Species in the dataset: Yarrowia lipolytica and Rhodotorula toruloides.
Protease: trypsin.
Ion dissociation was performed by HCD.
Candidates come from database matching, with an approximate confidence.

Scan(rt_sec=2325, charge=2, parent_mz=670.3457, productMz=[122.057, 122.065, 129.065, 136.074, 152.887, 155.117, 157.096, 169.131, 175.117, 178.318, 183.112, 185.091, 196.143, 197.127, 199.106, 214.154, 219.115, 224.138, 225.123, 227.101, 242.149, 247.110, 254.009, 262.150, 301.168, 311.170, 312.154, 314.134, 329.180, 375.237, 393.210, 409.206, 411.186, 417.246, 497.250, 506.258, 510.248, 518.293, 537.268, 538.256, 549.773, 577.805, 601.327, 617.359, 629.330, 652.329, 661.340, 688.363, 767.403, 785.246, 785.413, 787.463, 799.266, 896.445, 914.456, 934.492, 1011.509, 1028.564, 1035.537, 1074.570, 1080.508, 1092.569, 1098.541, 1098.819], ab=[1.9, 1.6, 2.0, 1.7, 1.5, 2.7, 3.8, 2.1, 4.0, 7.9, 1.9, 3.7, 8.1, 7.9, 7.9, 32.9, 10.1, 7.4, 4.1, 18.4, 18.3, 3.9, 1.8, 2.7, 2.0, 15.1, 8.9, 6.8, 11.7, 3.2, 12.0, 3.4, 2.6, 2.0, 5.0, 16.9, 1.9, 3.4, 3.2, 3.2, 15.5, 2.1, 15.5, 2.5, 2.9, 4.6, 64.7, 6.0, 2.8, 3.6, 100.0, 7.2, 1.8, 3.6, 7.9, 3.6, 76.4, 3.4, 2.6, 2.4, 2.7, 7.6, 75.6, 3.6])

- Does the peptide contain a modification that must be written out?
  No, there is none to report.

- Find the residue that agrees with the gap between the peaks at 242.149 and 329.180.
  The residue matching the gap of 87.031 is serine (S), residue mass 87.032.

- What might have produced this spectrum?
  QISPEPSPELSR (secure)

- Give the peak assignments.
  m/z 157.10: int. SP-CO
m/z 175.12: y1
m/z 185.09: int. SP
m/z 199.11: int. PE-CO
m/z 214.15: a2
m/z 224.14: b2-H2O
m/z 225.12: b2-NH3
m/z 227.10: int. PE
m/z 242.15: b2
m/z 262.15: y2
m/z 311.17: b3-H2O
m/z 312.15: b3-NH3
m/z 314.13: int. SPE
m/z 329.18: b3
m/z 375.24: y3
m/z 393.21: y7²⁺
m/z 409.21: b4-NH3
m/z 411.19: int. SPEP
m/z 497.25: y9-H2O²⁺
m/z 506.26: y9²⁺
m/z 537.27: b5-H2O
m/z 549.77: y10²⁺
m/z 601.33: y5
m/z 652.33: b6
m/z 661.34: precursor-H2O²⁺
m/z 688.36: y6
m/z 767.40: y7-H2O
m/z 785.41: y7
m/z 896.45: y8-H2O
m/z 914.46: y8
m/z 1011.51: y9
m/z 1098.54: y10

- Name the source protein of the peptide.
  Deoxycytidylate deaminase (FGENESH: predicted gene_1.679, A0A0K3C7M0, Rhodotorula toruloides), residues 635 to 646; the same sequence is also encoded elsewhere (other genes: 1).

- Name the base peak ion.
  The peak at m/z 785.413 belongs to y7, i.e. the last 7 residues (PSPELSR), charge 1+.